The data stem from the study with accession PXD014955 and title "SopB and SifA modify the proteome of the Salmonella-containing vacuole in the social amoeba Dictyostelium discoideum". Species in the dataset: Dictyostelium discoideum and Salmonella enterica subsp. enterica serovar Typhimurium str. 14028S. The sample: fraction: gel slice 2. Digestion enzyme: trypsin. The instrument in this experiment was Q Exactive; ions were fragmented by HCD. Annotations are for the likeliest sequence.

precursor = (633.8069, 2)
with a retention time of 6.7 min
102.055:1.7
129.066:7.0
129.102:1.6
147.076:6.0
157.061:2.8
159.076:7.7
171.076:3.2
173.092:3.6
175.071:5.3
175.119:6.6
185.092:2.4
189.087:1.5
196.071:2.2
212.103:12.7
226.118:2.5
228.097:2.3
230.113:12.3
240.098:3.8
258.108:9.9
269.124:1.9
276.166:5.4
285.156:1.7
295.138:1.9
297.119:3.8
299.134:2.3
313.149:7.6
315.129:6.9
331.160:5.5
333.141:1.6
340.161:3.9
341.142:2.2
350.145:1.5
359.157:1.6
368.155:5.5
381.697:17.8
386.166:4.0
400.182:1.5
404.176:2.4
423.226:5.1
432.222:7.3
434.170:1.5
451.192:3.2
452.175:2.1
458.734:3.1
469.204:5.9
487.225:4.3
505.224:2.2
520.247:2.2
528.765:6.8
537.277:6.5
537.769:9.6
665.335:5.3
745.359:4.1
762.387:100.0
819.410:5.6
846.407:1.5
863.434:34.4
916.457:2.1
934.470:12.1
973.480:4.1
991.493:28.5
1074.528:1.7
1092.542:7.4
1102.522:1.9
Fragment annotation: 175.119 y(1) +R; 276.166 y(2) +T; 537.277 y(4) +NF; 665.335 y(5) +Q; 762.387 y(6) +P; 381.697 y(6)^2; 863.434 y(7) +T; 432.222 y(7)^2; 934.470 y(8) +A; 991.493 y(9) +G; 1092.542 y(10) +T; 175.071 b(2) +SS; 333.141 b(4) +TG; 404.176 b(5) +A; 505.224 b(6) +T; 520.247 y(4)-NH3; 745.359 y(6)-NH3; 846.407 y(7)-NH3; 916.457 y(8)-H2O; 458.734 y(8)-H2O^2; 973.480 y(9)-H2O; 1074.528 y(10)-H2O; 537.769 y(10)-H2O^2; 157.061 b(2)-H2O; 258.108 b(3)-H2O; 315.129 b(4)-H2O; 386.166 b(5)-H2O; 147.076 a(2); 129.066 internal GA; 159.076 internal TG; 171.076 internal ST-H2O; 173.092 internal AT; 189.087 internal ST; 212.103 internal TGA-H2O; 226.118 internal PQ; 230.113 internal TGA; 331.160 internal TGAT; 340.161 internal PQN; 487.225 internal PQNF
Candidate sequences:
  SSTGATPQNFTR - firm
PTMs: none
Molecular formula: C52H83N17O20
Theoretical neutral mass: 1265.6000 Da
Error: -0.6 ppm
Cleavages seen: 9 of 11
Observed mass: 1265.599 Da
Order taken from the database: N9-F10